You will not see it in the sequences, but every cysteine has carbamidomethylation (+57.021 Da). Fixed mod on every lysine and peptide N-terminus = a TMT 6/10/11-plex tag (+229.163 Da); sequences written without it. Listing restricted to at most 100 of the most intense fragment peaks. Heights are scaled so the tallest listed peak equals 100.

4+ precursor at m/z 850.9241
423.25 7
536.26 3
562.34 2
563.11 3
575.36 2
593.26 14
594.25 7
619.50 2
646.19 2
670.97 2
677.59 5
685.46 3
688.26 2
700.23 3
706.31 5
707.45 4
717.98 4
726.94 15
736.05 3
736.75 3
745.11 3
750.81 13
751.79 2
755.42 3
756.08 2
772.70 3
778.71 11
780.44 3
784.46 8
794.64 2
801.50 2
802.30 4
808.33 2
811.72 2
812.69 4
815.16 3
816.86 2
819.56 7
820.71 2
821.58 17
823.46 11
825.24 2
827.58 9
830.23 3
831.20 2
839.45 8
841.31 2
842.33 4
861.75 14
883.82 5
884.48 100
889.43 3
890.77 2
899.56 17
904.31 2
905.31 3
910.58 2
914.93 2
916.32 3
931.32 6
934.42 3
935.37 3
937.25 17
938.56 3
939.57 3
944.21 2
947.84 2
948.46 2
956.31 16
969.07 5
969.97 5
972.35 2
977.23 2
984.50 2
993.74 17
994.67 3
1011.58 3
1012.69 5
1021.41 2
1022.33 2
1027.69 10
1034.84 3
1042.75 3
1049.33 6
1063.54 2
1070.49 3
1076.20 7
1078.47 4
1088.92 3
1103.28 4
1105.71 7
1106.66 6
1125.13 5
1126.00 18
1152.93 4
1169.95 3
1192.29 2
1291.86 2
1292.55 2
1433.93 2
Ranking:
#1 TPSQEGLPLEHM[+15.9949]AGDQCIQEDLLGLTFR [confident]
Modifications: oxidation on M12; Chemical formula: C143[13C]4H235N38[15N]O49S2; Calculated mass: 3399.6642 Da; Precursor error: +0.9 ppm; Intensity explained: 11%; Protein match: tRNA (uracil-5-)-methyltransferase homolog A (Trmt2a, Q8BNV1); Position in protein: 366-393; Organism: Mus musculus; Residues the ladder does not order: T1-L9, E10-E20, T26-R28
Interpreted peaks: 593.26 [y5] | 750.81 [y19(3+)] | 594.25 [y5 13C] | 819.56 [y7] | 423.25 [y3] | 706.31 [y6] | 1125.13 [y19(2+)] | 536.26 [y4] | 934.42 [y8] | 820.71 [y7 13C]

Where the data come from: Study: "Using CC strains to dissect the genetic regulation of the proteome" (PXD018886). The sample material stems from Mus musculus. The sample: material: liver; strain: Collaborative Cross inbred strains (mixed); mixed: 10 Collaborative Cross mice of both sexes plus pooled reference channel. enzyme=trypsin. Mass spectrometer: Orbitrap Fusion Lumos. Fragmentation method: CID. Fragment masses are of low resolution, good to about 0.5 m/z.